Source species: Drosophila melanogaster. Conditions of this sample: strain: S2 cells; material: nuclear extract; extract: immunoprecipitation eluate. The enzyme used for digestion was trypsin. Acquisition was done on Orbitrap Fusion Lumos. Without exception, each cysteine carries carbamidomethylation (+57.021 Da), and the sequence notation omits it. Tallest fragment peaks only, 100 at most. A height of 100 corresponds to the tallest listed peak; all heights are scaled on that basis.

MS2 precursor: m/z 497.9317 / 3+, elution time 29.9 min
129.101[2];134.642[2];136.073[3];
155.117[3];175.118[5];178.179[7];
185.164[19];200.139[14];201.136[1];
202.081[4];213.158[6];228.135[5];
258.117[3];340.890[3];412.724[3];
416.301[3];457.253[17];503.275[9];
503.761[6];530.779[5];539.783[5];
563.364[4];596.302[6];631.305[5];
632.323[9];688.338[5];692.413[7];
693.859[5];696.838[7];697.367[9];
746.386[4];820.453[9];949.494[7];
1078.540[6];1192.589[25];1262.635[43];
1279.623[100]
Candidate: VLSNEEQEFIKR (prob. 0.99)
Calculated mass: 1490.7729 Da
Precursor error: +0.2 ppm
Cleavages seen: 9 of 11
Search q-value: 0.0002
Protein match: NADH dehydrogenase [ubiquinone] 1 beta subcomplex subunit 4 (ND-B15, Q6IDF5)
Position in protein: 2-13
Order not fixed by the main ion series: V1-L2, I10-K11
Marked peaks: 175.12 -> y1; 185.16 -> a2; 200.14 -> y3-NH3 2+; 202.08 -> internal SN; 213.16 -> b2; 416.30 -> y3; 530.78 -> y8-H2O 2+; 539.78 -> y8 2+; 563.36 -> y4; 631.31 -> y10-H2O 2+; 688.34 -> y11-NH3 2+; 692.41 -> y5; 746.39 -> parent 2+; 820.45 -> y6; 949.49 -> y7; 1078.54 -> y8; 1192.59 -> y9; 1279.62 -> y10